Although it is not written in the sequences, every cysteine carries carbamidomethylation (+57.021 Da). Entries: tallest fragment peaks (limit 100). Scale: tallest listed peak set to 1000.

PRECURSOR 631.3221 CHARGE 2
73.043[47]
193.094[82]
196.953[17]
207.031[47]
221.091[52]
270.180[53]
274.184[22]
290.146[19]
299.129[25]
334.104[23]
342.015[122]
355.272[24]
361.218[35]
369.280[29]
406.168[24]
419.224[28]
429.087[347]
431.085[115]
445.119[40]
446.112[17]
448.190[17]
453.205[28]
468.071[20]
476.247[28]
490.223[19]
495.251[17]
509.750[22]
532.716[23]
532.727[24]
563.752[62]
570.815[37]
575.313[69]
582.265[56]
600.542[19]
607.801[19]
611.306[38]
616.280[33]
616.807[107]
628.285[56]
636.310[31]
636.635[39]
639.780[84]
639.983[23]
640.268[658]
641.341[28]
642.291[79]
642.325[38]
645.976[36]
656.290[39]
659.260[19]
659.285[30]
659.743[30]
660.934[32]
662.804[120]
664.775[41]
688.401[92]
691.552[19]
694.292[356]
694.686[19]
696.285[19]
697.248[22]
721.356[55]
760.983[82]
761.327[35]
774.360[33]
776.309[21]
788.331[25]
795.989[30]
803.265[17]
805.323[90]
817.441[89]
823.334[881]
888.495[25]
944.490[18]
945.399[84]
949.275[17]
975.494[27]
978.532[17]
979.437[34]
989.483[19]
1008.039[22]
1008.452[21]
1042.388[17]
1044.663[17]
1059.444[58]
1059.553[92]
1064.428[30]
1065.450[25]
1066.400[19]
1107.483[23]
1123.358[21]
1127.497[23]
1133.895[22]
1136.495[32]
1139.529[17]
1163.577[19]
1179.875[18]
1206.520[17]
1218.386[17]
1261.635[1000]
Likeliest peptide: TTGNAELVDVSR (prob. 0.90)
Mods: none; Elemental formula: C51H88N16O21; Mass error: -1.1 ppm; Explained intensity: 21%; Bonds covered: 7 of 11; Source protein: Xaa-Pro aminopeptidase (CPM_0107, A0A1N5S9N4); Protein positions: 113-124; Organism: Cuniculiplasma divulgatum; Neutral mass: 1260.630 Da; Order not shown by the fragments: G3-N4, V10-R12
Fragment annotation: 361.22 [y3], 476.25 [y4], 575.31 [y5], 688.40 [y6], 817.44 [y7], 888.50 [y8], 1059.55 [y10], 1261.64 [precursor]

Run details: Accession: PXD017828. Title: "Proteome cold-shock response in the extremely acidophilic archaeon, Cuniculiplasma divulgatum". The sample was prepared from Cuniculiplasma divulgatum. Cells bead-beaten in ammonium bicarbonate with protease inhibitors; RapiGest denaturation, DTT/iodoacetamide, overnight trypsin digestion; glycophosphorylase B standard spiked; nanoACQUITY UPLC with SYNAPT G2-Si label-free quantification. Experimental condition: strain: S5 (JCM 30642T); material: cells; medium: modified DSMZ medium 88. Peptides were produced with trypsin as the protease.